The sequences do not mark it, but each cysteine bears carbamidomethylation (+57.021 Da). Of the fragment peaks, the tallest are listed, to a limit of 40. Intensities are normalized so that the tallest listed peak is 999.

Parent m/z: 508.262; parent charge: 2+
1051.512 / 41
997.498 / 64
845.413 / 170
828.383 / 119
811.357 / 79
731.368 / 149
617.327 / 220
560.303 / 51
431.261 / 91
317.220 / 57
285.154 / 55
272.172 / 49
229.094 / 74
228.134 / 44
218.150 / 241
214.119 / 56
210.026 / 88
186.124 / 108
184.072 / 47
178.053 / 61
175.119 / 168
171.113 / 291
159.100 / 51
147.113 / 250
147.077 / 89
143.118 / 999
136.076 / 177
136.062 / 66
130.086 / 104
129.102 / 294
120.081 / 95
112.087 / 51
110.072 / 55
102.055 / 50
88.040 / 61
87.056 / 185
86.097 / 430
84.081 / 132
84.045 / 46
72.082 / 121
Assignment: GLNNGENVAK
Estimated confidence: confident, 99%
Theoretical neutral mass: 1014.5094 Da; Cleavages seen: 8 of 9; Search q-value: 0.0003; From protein: NGG1-interacting factor 3 (NIF3, P53081); Organism: Saccharomyces cerevisiae; Neutral mass: 1014.509 Da
Labelled peaks:
1051.512 / 41 ?
997.498 / 64 ?
845.413 / 170 y8
828.383 / 119 y8-NH3
811.357 / 79 ?
731.368 / 149 y7
617.327 / 220 y6
560.303 / 51 y5
431.261 / 91 y4
317.220 / 57 y3
285.154 / 55 b3
272.172 / 49 ?
229.094 / 74 internal NN
228.134 / 44 internal LN
218.150 / 241 y2
214.119 / 56 internal NV
210.026 / 88 ?
186.124 / 108 internal NV-CO
184.072 / 47 ?
178.053 / 61 ?
175.119 / 168 ?
171.113 / 291 b2
159.100 / 51 ?
147.113 / 250 y1
147.077 / 89 ?
143.118 / 999 a2
136.076 / 177 ?
136.062 / 66 ?
130.086 / 104 y1-NH3
129.102 / 294 y1-H2O
120.081 / 95 ?
112.087 / 51 ?
110.072 / 55 ?
102.055 / 50 imm E
88.040 / 61 ?
87.056 / 185 imm N
86.097 / 430 imm L/I
84.081 / 132 imm K-NH3
84.045 / 46 imm E-H2O
72.082 / 121 imm V

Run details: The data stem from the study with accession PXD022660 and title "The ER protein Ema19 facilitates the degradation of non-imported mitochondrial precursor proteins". The study's record names Chlamydomonas reinhardtii and Saccharomyces cerevisiae. The study asks how the ER membrane protein Ema19 affects the fate of mitochondrial precursor proteins that fail to be imported in yeast. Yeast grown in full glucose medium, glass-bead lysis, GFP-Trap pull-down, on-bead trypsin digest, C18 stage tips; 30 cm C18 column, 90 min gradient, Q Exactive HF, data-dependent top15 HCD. Sample details: material: cell lysate; medium: full medium with 2% glucose; extract: GFP-Trap co-immunoprecipitation, on-bead tryptic digest. The digesting enzyme was trypsin. The data come from Q Exactive HF. Multiply charged fragments may be listed at their singly charged m/z, since the data were charge-deconvoluted.